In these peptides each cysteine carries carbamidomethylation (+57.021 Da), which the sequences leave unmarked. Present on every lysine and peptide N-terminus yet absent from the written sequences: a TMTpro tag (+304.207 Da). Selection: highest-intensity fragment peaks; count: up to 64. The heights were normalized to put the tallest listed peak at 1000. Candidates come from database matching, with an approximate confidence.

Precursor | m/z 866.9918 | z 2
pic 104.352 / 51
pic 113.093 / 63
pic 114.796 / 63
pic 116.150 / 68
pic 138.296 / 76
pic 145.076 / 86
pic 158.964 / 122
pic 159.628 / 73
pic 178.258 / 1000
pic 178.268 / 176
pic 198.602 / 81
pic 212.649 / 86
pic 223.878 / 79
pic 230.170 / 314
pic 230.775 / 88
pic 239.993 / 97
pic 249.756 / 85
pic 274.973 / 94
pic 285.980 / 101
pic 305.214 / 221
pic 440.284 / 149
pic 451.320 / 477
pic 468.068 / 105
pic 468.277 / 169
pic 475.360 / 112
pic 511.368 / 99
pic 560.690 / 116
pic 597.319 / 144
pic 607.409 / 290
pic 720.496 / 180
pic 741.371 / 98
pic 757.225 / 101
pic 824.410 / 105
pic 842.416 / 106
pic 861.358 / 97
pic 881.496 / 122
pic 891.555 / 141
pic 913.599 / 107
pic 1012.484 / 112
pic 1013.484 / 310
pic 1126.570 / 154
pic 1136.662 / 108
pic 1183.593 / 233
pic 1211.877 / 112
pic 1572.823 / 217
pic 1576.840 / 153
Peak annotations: 451.320 -> y1 +K, 607.409 -> y3 +GV, 720.496 -> y4 +L, 891.555 -> y6 +GN, 1136.662 -> y9 +SGT, 468.277 -> b1 +Y, 597.319 -> b2 +E, 741.371 -> b4 +SG, 842.416 -> b5 +T, 1013.484 -> b7 +GN, 1126.570 -> b8 +L, 1183.593 -> b9 +G, 824.410 -> b5-H2O, 440.284 -> a1, 305.214 -> cleaved tag
Possible peptides:
* YESGTGNLGVK (firm)
Molecular formula: C64[13C]14H127N15[15N]4O24
Calculated mass: 1731.9652 Da
Mass error: +2.2 ppm
Share of listed intensity explained: 40%
Measured neutral mass: 1731.969 Da
Residues whose order the peaks leave open: S3-G4, G6-N7

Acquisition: The material is from Mus musculus. Recorded for this sample: material: heart. Proteins were cut into peptides with trypsin. Peptides were fragmented with HCD and the spectra were recorded on Orbitrap Fusion Lumos.